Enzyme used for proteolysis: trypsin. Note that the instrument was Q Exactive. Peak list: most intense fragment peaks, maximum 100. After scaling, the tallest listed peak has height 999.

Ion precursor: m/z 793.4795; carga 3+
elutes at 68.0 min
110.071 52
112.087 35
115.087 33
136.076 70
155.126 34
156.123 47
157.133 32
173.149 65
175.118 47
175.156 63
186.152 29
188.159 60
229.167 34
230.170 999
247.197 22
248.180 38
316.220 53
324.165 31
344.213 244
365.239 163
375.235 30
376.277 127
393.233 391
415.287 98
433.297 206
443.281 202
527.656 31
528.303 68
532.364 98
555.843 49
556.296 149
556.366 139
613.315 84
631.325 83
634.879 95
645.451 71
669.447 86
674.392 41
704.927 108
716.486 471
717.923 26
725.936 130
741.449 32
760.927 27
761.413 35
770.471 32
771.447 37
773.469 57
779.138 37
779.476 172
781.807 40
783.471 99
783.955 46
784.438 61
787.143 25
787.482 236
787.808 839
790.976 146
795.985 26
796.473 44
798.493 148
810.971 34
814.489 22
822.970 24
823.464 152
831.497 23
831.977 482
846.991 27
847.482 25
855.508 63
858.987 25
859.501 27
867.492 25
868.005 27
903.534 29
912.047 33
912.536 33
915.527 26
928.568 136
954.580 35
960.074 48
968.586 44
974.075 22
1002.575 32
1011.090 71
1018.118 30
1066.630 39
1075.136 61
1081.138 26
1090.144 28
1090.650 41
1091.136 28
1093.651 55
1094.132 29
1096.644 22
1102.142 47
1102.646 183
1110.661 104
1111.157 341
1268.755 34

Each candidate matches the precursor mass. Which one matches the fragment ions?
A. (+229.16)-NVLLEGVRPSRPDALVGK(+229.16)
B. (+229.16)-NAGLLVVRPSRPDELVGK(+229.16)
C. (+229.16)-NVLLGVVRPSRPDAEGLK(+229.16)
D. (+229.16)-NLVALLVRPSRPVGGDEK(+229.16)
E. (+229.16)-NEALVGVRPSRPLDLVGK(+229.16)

A, sequence (+229.16)-NVLLEGVRPSRPDALVGK(+229.16).

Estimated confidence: 99%
Peak assignments: imm(R-NH3) (112.087); whole tag (230.170); a1 (316.220); b1 (344.213); y1 (376.277); a2 (415.287); y2 (433.297); b2 (443.281); y3 (532.364); b8^2 (555.843); b3 (556.366); y10^2 (634.879); y4 (645.451); b4 (669.447); y5 (716.486); b11^2 (725.936); parent-H2O^3 (787.482); parent-NH3^3 (787.808); y13^2 (790.976); b5 (798.493); y6-NH3 (814.489); b13-H2O^2 (822.970); b13-NH3^2 (823.464); b13^2 (831.977); y14-NH3^2 (846.991); b6 (855.508); b14-NH3^2 (858.987); b14^2 (867.492); y15-NH3^2 (903.534); y15^2 (912.047); b15-NH3^2 (915.527); y7 (928.568); b7 (954.580); y16-NH3^2 (960.074); y16^2 (968.586); y17^2 (1018.118); b8-NH3 (1093.651); y10 (1268.755)